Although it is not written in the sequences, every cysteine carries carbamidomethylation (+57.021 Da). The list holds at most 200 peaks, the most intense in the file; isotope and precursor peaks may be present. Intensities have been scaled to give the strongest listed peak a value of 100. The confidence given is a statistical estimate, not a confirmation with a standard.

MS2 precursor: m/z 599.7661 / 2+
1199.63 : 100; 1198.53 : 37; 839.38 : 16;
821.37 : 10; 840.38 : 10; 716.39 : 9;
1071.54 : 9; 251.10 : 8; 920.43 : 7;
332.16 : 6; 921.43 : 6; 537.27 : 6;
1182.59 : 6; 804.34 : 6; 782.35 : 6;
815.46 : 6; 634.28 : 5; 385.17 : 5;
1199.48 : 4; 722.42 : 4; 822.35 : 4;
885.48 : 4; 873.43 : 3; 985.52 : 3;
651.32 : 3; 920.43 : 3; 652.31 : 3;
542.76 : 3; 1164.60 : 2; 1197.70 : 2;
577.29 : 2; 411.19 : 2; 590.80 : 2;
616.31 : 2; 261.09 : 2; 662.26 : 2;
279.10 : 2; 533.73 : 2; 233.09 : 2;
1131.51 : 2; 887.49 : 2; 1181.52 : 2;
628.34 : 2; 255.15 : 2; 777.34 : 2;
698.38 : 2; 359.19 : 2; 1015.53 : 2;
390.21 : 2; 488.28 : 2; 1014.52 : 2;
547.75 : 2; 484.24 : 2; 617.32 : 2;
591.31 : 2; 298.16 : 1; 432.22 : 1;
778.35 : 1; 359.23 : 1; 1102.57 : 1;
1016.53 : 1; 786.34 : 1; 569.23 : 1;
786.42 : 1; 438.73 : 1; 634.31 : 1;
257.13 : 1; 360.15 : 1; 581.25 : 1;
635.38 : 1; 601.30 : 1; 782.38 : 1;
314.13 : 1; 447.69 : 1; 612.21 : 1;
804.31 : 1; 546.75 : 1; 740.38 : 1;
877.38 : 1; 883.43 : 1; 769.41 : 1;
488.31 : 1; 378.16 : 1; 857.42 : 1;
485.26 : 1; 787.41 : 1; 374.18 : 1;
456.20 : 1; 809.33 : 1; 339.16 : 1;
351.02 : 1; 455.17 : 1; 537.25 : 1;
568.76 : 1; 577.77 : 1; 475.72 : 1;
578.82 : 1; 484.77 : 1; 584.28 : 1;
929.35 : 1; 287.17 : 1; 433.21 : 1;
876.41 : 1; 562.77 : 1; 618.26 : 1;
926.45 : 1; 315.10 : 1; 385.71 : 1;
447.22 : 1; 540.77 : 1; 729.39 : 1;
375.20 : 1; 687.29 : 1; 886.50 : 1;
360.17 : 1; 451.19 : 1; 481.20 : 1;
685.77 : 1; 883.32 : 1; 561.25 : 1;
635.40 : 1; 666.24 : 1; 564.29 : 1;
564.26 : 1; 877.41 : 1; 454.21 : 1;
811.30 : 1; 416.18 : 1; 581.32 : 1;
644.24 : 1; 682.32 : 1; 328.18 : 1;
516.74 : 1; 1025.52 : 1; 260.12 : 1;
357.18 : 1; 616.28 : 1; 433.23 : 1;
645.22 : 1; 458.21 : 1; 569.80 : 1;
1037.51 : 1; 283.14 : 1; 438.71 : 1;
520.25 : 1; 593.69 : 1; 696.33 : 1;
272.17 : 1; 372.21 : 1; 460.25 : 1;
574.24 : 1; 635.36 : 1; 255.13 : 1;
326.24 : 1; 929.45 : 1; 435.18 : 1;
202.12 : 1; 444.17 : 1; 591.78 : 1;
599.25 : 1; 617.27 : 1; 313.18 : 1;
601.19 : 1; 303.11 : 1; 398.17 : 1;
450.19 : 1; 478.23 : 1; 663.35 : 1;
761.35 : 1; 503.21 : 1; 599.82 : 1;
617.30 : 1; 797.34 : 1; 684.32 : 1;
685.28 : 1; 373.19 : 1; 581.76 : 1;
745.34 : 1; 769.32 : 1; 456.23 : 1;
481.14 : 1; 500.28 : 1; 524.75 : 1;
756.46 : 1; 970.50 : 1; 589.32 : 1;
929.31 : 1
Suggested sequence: D(-h2o)YVGMNFTNR, likely
What each peak is: 233.09 = a(2), 261.09 = b(2), 303.11 = internal GMN, 332.16 = a(3), 360.15 = b(3), 390.21 = y(3), 411.19 = y(7)-H2O++, 520.25 = y(4)-NH3, 537.27 = y(4), 542.76 = y(9)-NH3++, 634.28 = y(5)-NH3, 644.24 = b(6)-H2O, 651.32 = y(5), 662.26 = b(6), 782.35 = y(6), 809.33 = b(7), 821.37 = y(7)-H2O, 822.35 = y(7)-NH3, 839.38 = y(7), 840.38 = y(7) M+1, 920.43 = y(8)-H2O, 921.43 = y(8)-H2O M+1, 1198.53 = prec

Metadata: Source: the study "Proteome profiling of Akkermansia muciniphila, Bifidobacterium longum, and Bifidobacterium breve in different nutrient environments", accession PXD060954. The biological material was derived from Akkermansia muciniphila ATCC BAA-835. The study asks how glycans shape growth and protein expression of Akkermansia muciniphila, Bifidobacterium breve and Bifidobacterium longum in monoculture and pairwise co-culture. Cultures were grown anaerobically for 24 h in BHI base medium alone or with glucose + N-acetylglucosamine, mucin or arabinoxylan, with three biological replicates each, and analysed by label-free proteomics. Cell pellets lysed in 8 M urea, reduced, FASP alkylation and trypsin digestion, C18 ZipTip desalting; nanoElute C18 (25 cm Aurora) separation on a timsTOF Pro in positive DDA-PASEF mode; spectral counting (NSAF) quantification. Conditions of this sample: strain: ATCC BAA-835; treatment: monoculture; medium: BHI base medium; material: cell pellet; time: 24 h. The proteins had been digested by trypsin. Data were collected on timsTOF Pro.